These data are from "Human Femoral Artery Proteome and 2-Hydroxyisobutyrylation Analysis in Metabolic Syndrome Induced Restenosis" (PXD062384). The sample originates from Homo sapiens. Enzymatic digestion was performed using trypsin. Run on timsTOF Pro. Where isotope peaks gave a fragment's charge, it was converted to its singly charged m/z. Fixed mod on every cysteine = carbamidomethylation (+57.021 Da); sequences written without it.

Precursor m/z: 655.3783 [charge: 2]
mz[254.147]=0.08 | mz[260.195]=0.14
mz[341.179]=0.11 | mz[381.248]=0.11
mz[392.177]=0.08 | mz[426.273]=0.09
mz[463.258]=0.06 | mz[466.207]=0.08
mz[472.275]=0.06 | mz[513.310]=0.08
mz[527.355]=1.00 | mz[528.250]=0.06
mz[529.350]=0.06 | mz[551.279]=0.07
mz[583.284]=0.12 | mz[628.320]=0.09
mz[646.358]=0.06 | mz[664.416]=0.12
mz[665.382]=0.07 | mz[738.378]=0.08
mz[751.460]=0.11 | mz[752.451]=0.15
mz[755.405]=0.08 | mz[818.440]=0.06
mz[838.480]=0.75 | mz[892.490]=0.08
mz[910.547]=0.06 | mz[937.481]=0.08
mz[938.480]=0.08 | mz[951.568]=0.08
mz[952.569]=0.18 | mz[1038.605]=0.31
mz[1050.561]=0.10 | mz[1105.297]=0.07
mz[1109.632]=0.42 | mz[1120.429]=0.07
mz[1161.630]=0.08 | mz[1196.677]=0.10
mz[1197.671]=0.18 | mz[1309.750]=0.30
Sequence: LSASLSSHPGILK (confidence 99%)
Theoretical neutral mass: 1308.7402 Da
Precursor mass error: +1.4 ppm
Share of listed intensity explained: 68%
Protein: Protein FAM180A (FAM180A, Q6UWF9)
Protein positions: 107-119
Taxon: Homo sapiens
Order not shown by the fragments: P9-G10, L12-K13
Peak annotations:
- 254.15: b3-H2O
- 260.20: y2
- 341.18: b4-H2O
- 381.25: PGIL internal
- 472.28: b5
- 527.36: y5
- 628.32: b7-H2O
- 664.42: y6
- 751.46: y7
- 838.48: y8
- 937.48: b10
- 938.48: b10 isotope
- 951.57: y9
- 1038.61: y10
- 1050.56: b11
- 1109.63: y11
- 1196.68: y12
- 1309.75: precursor